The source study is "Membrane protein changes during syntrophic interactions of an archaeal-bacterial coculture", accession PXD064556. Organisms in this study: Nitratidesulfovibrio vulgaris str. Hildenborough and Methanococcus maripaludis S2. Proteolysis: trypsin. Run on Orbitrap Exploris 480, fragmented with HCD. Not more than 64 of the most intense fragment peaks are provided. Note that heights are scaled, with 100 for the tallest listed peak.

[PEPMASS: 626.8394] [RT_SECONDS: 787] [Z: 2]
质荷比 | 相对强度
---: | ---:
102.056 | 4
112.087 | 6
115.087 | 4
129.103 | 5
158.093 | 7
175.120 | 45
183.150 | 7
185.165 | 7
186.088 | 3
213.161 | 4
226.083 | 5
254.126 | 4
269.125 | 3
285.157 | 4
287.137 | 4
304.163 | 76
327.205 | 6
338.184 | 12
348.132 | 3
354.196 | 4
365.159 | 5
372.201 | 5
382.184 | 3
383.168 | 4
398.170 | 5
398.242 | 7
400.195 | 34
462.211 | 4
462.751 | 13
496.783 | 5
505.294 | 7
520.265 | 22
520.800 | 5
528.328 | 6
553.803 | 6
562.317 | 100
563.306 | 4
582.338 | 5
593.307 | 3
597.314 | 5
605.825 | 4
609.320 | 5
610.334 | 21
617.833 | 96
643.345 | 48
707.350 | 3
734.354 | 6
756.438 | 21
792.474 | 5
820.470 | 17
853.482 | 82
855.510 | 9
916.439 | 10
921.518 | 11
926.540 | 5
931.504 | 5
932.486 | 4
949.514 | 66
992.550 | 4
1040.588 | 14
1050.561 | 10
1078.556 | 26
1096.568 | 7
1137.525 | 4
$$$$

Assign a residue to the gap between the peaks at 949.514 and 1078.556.
Difference 129.042, in line with glutamate (E) (residue mass 129.043).

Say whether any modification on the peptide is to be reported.
None to report.

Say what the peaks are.
a1 102.056, Imm-R-NH3 112.087, y1-NH3 158.093, y1 175.120, b2-H2O 226.083, y2-NH3 287.137, y2 304.163, b6 2+ 354.196, a3 372.201, b3-H2O 382.184, b3-NH3 383.168, b3 400.195, y8-NH3 2+ 496.783, y8 2+ 505.294, y9-NH3 2+ 553.803, y9 2+ 562.317, a5 582.338, b5-NH3 593.307, b5 610.334, precursor-H2O 2+ 617.833, y5 643.345, a7 792.474, b7 820.470, y7 853.482, a8 921.518, b8-H2O 931.504, b8-NH3 932.486, b8 949.514, y8-NH3 992.550, a9 1050.561, b9 1078.556

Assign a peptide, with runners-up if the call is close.
ENRPIPIEER
Certainty: secure
Other possibilities: none found

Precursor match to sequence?
Taking 626.8359 as the calculated m/z, the error equals +5.7 ppm.

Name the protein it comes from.
Peptidase, M16 family (DVU_0941, Q72DI8, Nitratidesulfovibrio vulgaris), residues 521 to 530.

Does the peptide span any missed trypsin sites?
No missed sites.

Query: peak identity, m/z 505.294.
Ion y8 2+ is the peak at m/z 505.294: the last 8 residues (RPIPIEER), charge 2+.